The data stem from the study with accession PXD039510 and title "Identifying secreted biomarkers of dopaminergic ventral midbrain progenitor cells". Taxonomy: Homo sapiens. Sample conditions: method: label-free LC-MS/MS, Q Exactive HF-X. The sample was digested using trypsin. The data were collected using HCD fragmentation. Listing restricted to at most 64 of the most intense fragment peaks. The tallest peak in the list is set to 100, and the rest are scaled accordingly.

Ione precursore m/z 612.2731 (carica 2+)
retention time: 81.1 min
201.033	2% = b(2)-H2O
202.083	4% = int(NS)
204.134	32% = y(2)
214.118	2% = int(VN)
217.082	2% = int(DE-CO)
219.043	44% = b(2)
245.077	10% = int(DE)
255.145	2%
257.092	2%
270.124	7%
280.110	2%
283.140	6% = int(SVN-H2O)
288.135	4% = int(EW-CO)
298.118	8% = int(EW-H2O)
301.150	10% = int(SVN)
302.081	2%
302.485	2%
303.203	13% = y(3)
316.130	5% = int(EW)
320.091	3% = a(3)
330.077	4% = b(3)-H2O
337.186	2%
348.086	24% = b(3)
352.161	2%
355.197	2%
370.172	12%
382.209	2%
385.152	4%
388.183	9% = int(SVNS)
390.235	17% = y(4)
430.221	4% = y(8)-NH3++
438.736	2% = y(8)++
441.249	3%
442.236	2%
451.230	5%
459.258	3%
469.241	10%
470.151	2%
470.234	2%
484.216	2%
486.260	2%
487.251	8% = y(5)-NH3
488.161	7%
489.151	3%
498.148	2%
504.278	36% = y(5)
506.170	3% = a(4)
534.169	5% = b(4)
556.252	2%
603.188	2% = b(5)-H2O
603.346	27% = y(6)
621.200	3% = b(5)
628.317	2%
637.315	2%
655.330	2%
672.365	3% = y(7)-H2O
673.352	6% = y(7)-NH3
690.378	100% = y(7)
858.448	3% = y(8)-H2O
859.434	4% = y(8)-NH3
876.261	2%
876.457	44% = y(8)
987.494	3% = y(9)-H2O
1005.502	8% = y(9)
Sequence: CDEWSVNSVGK
ID confidence: confident
Modifications: none
Chemical formula: C51H78N14O19S